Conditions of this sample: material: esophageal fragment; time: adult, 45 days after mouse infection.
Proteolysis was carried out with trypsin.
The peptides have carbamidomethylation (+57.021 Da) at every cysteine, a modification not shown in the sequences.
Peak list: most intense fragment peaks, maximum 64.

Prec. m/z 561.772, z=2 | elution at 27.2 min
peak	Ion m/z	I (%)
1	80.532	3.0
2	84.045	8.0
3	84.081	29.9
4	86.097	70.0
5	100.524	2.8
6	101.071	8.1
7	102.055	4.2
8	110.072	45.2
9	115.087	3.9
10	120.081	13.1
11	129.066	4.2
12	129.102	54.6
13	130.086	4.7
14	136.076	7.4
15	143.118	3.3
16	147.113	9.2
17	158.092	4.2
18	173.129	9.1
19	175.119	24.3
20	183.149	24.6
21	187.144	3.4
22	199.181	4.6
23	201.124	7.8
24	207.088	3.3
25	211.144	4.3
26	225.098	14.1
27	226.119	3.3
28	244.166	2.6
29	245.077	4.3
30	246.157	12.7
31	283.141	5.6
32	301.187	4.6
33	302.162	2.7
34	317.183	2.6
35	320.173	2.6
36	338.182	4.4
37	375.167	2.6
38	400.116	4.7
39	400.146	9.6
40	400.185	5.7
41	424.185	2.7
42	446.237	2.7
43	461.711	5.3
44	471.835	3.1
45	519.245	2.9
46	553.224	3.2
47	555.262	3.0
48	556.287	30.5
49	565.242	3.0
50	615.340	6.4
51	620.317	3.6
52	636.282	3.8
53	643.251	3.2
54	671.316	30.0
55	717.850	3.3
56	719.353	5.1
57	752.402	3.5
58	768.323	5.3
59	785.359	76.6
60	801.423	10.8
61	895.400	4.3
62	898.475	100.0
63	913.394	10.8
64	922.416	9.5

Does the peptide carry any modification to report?
No modification to report.

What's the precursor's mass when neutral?
(m/z − 1.00728) × 2 = 1121.529 Da.

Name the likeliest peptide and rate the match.
ISHNDYFAR
Estimated confidence: 99%

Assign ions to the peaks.
785.36 [y6] | 86.10 [immonium L/I] | 110.07 [immonium H] | 556.29 [y4] | 671.32 [y5] | 175.12 [y1] | 225.10 [int. SH] | 120.08 [immonium F] | 246.16 [y2] | 922.42 [y7] | 173.13 [a2] | 201.12 [b2] | 136.08 [immonium Y] | 461.71 [y7(2+)] | 338.18 [b3] | 158.09 [y1-17] | 207.09 [int. SH-18] | 320.17 [b3-18]